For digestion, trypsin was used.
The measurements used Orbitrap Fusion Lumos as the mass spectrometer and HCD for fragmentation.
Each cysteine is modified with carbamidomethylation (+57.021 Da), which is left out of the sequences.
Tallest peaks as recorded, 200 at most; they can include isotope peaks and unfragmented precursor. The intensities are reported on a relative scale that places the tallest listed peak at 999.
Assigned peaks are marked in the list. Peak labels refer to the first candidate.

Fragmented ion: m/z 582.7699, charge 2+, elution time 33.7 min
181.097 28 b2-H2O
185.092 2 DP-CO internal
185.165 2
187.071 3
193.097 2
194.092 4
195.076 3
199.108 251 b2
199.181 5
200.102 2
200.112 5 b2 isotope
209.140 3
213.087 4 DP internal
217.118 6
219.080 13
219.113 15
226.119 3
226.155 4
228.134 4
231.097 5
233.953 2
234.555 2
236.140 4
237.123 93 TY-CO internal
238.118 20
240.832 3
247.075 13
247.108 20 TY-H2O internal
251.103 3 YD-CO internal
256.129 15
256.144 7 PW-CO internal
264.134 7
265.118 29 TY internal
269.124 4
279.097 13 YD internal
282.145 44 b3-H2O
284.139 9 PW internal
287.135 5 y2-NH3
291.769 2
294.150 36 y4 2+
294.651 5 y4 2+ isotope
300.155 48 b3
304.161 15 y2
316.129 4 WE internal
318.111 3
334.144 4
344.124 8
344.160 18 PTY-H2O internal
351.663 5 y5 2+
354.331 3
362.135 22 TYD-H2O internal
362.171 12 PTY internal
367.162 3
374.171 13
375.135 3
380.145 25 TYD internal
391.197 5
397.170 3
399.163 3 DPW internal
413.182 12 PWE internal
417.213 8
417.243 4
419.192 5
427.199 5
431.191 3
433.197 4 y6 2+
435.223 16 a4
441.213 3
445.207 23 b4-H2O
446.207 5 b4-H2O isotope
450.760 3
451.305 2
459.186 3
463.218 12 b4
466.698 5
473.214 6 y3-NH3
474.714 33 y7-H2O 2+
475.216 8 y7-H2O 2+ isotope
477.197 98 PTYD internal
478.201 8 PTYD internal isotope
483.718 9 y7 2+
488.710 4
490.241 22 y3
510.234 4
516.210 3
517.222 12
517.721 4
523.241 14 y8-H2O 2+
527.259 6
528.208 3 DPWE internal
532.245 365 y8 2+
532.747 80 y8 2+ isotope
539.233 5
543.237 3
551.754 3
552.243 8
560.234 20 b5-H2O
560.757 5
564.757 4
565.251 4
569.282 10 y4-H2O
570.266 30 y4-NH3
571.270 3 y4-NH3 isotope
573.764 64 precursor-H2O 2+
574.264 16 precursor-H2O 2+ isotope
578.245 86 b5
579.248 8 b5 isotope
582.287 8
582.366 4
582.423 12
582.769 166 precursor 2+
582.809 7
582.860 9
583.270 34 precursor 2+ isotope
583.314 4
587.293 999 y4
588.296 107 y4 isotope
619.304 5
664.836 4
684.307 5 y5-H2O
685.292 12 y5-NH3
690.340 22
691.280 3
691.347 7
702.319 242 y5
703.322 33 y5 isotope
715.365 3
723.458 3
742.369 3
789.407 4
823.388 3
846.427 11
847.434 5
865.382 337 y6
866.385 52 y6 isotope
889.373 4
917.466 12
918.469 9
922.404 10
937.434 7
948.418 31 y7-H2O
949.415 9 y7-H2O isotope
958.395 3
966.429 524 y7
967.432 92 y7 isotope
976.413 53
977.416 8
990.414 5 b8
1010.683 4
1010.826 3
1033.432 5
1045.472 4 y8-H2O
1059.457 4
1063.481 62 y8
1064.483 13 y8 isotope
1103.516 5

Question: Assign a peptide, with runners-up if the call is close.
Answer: TPTYDPWER, 0.99

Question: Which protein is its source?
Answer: Uncharacterized protein (CTHT_0025810, G0S681, Chaetomium thermophilum), residues 30 to 38.